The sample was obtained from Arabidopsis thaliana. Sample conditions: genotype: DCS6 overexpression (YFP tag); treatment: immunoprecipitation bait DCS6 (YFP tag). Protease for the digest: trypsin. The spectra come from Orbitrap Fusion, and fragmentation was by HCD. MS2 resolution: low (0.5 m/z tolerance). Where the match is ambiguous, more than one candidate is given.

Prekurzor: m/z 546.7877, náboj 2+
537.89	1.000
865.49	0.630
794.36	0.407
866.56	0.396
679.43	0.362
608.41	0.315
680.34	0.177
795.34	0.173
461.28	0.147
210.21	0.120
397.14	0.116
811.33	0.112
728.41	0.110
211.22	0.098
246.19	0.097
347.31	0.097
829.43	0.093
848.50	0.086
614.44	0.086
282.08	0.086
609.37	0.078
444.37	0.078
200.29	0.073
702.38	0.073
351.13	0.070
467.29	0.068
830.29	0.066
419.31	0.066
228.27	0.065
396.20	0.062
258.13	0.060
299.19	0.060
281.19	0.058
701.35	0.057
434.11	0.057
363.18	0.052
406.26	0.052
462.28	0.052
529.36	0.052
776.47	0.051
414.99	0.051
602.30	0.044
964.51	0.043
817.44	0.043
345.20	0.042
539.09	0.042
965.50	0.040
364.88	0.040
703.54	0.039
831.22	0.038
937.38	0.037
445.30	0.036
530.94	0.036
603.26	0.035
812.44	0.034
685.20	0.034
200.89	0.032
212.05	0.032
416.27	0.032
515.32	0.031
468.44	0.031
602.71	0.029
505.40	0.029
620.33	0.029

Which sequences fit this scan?
QVADAFNTVK (confidence 99%)

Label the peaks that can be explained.
- precursor-H2O^2, 537.89
- y8, 865.49
- y7, 794.36
- y8 13C, 866.56
- y6, 679.43
- y5, 608.41
- y6 13C, 680.34
- y7 13C, 795.34
- y4, 461.28
- b2-H2O, 210.21
- b4-NH3, 397.14
- b7-H2O, 728.41
- y2, 246.19
- y3, 347.31
- b8-H2O, 829.43
- y8-NH3, 848.50
- b6-H2O, 614.44
- b3-NH3, 282.08
- y5 13C, 609.37
- y4-NH3, 444.37
- b5-H2O, 467.29
- b4-H2O, 396.20
- b3, 299.19
- b3-H2O, 281.19
- y4 13C, 462.28
- y7-H2O, 776.47
- y9, 964.51

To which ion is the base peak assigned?
m/z 537.89 is precursor-H2O^2: the whole peptide after loss of water.

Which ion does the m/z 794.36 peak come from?
Identity of m/z 794.36: y7 - the last 7 residues (DAFNTVK), charge 1+.